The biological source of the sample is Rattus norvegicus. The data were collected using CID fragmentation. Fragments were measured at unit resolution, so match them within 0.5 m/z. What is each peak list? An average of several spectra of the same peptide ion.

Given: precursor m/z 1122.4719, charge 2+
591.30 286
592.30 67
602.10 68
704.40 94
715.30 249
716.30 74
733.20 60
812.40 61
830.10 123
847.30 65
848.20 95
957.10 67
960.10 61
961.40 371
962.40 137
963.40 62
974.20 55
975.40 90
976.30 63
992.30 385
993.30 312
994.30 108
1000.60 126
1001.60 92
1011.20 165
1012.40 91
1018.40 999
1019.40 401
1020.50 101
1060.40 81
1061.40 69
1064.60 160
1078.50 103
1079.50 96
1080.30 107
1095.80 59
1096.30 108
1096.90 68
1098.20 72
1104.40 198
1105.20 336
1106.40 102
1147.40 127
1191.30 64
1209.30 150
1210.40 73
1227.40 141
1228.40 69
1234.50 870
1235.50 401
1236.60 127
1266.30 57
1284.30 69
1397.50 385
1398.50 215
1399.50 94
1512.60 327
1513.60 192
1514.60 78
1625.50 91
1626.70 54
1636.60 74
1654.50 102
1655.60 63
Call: EDSC(cam)QLNYSEGPC(cam)LGMQQK (0.99)
Modifications: carbamidomethylation on C4 and carbamidomethylation on C13; Intensity explained: 57%; Order not shown by the fragments: E1-D2, C4-L6, P12-C13, G15-K19
Ion assignments:
- 1018.40: y9
- 1234.50: y11
- 1019.40: y9 M+1
- 1235.50: y11 M+1
- 992.30: b8-H2O
- 1397.50: y12
- 961.40: y8
- 591.30: y5
- 715.30: b6-H2O
- 1398.50: y12 M+1
- 1209.30: b10-NH3
- 962.40: y8 M+1
- 1147.40: y10
- 1000.60: y17(2+)
- 830.10: b7-NH3
- 1080.30: b9-NH3
- 704.40: y6
- 1636.60: b14-NH3
- 1210.40: b10-NH3 M+1
- 602.10: b5-H2O
- 957.10: y16(2+)
- 592.30: y5 M+1
- 733.20: b6
- 1266.30: b11-NH3